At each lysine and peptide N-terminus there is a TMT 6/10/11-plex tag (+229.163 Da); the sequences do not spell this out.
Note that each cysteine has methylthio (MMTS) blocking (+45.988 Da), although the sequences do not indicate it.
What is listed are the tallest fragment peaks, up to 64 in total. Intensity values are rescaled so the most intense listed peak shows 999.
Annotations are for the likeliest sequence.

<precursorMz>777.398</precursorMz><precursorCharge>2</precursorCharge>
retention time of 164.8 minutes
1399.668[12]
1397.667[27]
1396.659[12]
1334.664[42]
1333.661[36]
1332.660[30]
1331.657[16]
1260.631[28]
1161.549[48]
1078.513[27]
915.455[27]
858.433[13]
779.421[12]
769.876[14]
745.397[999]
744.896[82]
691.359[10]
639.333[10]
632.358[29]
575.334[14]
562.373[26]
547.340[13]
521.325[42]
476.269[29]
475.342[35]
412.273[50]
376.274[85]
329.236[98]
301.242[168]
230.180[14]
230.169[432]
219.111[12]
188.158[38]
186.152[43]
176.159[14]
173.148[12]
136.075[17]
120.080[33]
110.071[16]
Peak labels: 376.274 y1; 475.342 y2; 562.373 y3; 858.433 y5; 915.455 y6; 1078.513 y7; 329.236 b1; 476.269 b2; 639.333 b3; 1161.549 y8-CH4SO; 412.273 b2-CH4SO; 575.334 b3-CH4SO; 632.358 b4-CH4SO; 779.421 b5-CH4SO; 301.242 a1; 745.397 precursor-CH4SO++; 120.080 immonium F; 136.075 immonium Y; 230.169 whole tag
Candidate peptides: {"VM(+15.99)YGFCSVK": 0.99}
Chemical formula: C64[13C]8H114N12[15N]2O17S3
Backbone bonds with an ion: 7 of 8
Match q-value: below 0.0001
Neutral mass: 1552.781 Da
Residues the ladder does not order: F5-C6

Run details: Species in the dataset: Mus musculus and Rattus norvegicus. Digestion protease: trypsin. MS instrument: Q Exactive HF.